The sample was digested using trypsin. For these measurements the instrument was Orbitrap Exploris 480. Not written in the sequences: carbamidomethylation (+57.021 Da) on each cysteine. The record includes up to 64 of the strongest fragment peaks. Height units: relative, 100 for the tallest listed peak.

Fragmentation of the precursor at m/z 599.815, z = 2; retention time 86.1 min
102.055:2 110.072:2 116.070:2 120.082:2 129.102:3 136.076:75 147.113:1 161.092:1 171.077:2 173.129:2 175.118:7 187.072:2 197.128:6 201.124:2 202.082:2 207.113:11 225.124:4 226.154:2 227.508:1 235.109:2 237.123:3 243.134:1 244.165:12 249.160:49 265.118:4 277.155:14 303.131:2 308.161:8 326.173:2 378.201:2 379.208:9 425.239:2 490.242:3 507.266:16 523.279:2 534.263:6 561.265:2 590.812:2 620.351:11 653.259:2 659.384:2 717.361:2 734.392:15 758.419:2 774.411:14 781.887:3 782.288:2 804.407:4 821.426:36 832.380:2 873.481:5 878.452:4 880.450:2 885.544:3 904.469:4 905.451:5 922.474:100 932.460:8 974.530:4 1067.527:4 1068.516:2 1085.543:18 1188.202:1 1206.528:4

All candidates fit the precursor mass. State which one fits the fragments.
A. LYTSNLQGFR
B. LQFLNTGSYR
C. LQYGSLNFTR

Answer: A, LYTSNLQGFR. Number of matched b and y ions: 10 for A, 3 for B and 2 for C.

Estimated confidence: secure, 99%
Peak identities: imm F (120.08); imm Y (136.08); y1 (175.12); int(SN) (202.08); int(YT-CO) (237.12); a2 (249.16); int(YT) (265.12); b2 (277.16); int(TSN) (303.13); b3 (378.20); y3 (379.21); y4-NH3 (490.24); y4 (507.27); y9-H2O++ (534.26); b5-H2O (561.27); precursor-H2O++ (590.81); y5 (620.35); y6-NH3 (717.36); y6 (734.39); y7 (821.43); y8-H2O (904.47); y8-NH3 (905.45); y8 (922.47); y9-H2O (1067.53); y9-NH3 (1068.52); y9 (1085.54)